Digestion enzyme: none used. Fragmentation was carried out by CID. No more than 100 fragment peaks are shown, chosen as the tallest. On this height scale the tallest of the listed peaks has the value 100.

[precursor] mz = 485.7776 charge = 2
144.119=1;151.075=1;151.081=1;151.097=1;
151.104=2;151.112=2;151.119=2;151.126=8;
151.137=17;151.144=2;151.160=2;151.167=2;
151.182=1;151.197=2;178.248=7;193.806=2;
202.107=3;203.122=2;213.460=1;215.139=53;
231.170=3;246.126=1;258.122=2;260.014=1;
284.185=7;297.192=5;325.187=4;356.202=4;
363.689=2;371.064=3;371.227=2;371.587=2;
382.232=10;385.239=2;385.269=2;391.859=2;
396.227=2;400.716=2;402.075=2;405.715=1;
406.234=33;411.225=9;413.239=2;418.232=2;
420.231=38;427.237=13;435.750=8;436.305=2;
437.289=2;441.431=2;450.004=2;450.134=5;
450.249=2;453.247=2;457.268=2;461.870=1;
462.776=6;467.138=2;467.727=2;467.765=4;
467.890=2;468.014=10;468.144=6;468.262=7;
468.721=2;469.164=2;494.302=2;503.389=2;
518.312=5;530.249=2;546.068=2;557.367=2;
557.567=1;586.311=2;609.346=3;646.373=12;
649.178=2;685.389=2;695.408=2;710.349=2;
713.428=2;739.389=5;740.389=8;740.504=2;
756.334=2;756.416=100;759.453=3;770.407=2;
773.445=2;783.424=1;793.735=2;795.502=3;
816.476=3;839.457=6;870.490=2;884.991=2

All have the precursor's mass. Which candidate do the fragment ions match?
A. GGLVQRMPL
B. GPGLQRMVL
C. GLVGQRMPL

Candidate B.

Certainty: 99%
Interpreted peaks: 231.170: y2 +VL; 518.312: y4 +RM; 646.373: y5 +Q; 759.453: y6 +L; 816.476: y7 +G; 457.268: y8++ +P; 325.187: b4; 453.247: b5 +Q; 609.346: b6 +R; 740.389: b7 +M; 839.457: b8 +V; 420.231: b8++; 411.225: b8-H2O++; 297.192: a4